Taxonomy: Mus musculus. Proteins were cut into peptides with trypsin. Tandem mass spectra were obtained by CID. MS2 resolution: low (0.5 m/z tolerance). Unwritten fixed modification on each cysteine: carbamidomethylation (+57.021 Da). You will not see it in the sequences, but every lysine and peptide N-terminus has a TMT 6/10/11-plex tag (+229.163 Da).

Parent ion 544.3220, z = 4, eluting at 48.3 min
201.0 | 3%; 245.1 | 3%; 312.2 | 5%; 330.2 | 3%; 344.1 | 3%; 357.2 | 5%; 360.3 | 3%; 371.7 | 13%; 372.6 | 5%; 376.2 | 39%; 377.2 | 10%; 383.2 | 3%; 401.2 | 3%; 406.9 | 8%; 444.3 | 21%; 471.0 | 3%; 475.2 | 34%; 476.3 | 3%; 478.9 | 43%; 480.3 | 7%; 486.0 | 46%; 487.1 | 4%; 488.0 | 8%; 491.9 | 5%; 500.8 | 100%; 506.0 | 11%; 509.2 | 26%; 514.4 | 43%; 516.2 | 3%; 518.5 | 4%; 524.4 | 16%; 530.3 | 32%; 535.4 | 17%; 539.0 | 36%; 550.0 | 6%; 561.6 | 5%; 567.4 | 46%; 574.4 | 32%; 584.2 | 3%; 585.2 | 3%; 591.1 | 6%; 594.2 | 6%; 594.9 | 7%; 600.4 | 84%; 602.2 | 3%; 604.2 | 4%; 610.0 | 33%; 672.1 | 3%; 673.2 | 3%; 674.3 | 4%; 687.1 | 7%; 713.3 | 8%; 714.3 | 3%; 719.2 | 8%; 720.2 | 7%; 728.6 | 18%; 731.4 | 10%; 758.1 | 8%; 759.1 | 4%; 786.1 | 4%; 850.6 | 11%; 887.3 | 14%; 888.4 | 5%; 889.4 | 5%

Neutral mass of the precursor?
Evaluating 4 × (m/z − 1.00728) gives 2173.259 Da.

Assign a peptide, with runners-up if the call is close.
LQIENEAAKDEVK (99%)

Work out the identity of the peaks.
376.2 [y1+] | 475.2 [y2+] | 604.2 [y3+] | 719.2 [y4+] | 539.0 [y5++] | 574.4 [y6++] | 610.0 [y7++] | 406.9 [y7+++] | 674.3 [y8++] | 731.4 [y9++] | 584.2 [b3+] | 713.3 [b4+] | 478.9 [b6++] | 514.4 [b7++] | 728.6 [b9++] | 786.1 [b10++] | 850.6 [b11++] | 377.2 [y1+ 13C] | 476.3 [y2+ 13C] | 714.3 [b4+ 13C]